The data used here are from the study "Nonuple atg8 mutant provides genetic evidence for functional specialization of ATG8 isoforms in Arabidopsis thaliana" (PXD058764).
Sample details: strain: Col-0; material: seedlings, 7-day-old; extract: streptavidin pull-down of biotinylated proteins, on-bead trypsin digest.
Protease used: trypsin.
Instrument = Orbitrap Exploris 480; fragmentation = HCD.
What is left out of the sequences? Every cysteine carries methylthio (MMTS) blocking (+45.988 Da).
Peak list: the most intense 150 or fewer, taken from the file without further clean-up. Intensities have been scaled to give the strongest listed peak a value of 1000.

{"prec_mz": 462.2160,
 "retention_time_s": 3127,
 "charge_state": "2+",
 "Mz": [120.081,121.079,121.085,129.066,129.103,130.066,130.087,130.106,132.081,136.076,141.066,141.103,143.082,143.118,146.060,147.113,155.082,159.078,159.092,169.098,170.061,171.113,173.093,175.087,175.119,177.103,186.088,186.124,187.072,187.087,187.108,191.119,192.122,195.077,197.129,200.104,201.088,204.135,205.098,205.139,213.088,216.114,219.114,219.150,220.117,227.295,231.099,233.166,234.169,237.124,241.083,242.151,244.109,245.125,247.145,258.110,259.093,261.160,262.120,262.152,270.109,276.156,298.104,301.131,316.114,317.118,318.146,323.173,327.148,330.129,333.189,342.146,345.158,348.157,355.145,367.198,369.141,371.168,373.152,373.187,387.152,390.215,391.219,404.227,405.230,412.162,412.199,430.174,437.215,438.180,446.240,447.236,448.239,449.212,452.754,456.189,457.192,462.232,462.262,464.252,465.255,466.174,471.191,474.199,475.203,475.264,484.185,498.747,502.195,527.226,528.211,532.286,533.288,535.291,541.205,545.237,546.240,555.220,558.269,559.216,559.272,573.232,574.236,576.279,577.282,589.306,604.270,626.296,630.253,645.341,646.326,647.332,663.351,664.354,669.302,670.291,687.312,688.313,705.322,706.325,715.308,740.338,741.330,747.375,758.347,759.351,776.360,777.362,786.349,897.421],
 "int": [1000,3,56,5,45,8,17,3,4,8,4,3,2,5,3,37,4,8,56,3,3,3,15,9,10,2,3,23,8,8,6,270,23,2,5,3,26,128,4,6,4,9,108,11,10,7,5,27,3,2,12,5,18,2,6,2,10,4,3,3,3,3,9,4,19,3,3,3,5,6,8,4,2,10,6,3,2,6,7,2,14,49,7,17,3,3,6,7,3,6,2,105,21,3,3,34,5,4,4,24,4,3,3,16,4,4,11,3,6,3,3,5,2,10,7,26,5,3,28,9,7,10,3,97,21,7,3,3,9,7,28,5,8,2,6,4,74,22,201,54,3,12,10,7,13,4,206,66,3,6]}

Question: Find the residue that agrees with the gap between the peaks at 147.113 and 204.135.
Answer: The distance between the peaks is 57.022, which fits the residue mass of glycine (G), 57.021.

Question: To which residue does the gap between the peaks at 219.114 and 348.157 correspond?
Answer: The match is glutamate (E): gap 129.043, residue mass 129.043.

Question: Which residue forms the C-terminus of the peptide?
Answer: K (lysine).

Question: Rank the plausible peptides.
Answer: FAEEGWGK
Estimated confidence: 0.99

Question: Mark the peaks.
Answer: 147.113 (y1) | 204.135 (y2) | 390.215 (y3) | 447.236 (y4) | 576.279 (y5) | 705.322 (y6) | 776.360 (y7) | 219.114 (b2) | 348.157 (b3) | 129.103 (y1-18) | 130.087 (y1-17) | 186.124 (y2-18) | 187.108 (y2-17) | 373.187 (y3-17) | 558.269 (y5-18) | 687.312 (y6-18) | 758.347 (y7-18) | 191.119 (a2) | 159.078 (internal-EG-28) | 173.093 (internal-AE-28) | 187.072 (internal-EG) | 201.088 (internal-AE) | 216.114 (internal-GW-28) | 231.099 (internal-EE-28) | 241.083 (internal-EE-18) | 244.109 (internal-GW) | 259.093 (internal-EE) | 298.104 (internal-EEG-18) | 301.131 (internal-GWG) | 316.114 (internal-EEG) | 330.129 (internal-AEE) | 373.152 (internal-EGW) | 387.152 (internal-AEEG) | 430.174 (internal-EGWG) | 502.195 (internal-EEGW) | 120.081 (Imm-F) | 159.092 (Imm-W) | 121.085 (Imm-F isotope) | 130.106 (y1-18 isotope) | 192.122 (a2 isotope) | 205.139 (y2 isotope) | 220.117 (b2 isotope) | 317.118 (internal-EEG isotope) | 391.219 (y3 isotope) | 448.239 (y4 isotope) | 559.272 (y5-18 isotope) | 577.282 (y5 isotope) | 688.313 (y6-18 isotope) | 706.325 (y6 isotope) | 759.351 (y7-18 isotope) | 777.362 (y7 isotope)

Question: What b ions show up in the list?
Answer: b2 and b3.

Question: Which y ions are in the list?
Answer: y1, y2, y3, y4, y5, y6 and y7.